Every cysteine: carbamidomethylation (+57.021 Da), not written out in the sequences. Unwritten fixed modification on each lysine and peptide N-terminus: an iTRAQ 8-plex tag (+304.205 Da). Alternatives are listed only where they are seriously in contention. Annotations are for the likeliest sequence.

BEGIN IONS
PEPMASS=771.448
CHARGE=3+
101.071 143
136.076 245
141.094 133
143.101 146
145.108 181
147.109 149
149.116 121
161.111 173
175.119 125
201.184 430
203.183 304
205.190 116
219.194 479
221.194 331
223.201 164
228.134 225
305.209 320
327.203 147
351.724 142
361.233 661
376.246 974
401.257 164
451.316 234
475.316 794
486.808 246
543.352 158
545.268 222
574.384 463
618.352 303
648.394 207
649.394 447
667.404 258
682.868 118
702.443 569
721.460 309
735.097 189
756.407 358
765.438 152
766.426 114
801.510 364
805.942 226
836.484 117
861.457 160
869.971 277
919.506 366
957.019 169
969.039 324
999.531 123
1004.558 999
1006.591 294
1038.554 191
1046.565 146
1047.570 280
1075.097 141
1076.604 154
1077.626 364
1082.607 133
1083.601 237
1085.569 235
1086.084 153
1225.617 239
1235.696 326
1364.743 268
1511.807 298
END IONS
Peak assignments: [(451.316, "y1 +K"), (721.460, "y3 +NR"), (361.233, "y3^2"), (836.484, "y4 +D"), (1006.591, "y6 +GI"), (618.352, "y9^2 +GTA"), (1364.743, "y10 +E"), (682.868, "y10^2"), (1511.807, "y11 +F"), (756.407, "y11^2"), (805.942, "y12^2 +V"), (869.971, "y13^2 +Q"), (919.506, "y14^2 +V"), (969.039, "y15^2 +V"), (376.246, "b1 +A"), (475.316, "b2 +V"), (574.384, "b3 +V"), (702.443, "b4 +Q"), (801.510, "b5 +V"), (1077.626, "b7 +FE"), (1235.696, "b9 +GT"), (861.457, "y13-NH3^2"), (765.438, "parent-H2O^3"), (228.134, "internal VQ"), (327.203, "internal VVQ"), (101.071, "immonium Q"), (305.209, "tag ion")]
Suggested sequence: AVVQVFEGTAGIDNRK
Confidence: confident
PTMs: only the fixed ones; Calculated mass: 2311.3110 Da; Bonds covered: 12 of 15; Taxon: Phaeodactylum tricornutum; Precursor neutral mass: 2311.322 Da; Order not shown by the fragments: G8-T9, G11-I12, N14-R15

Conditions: Sampled organism(s): Phaeodactylum tricornutum. Digested with trypsin. Instrument used: LTQ Orbitrap Velos.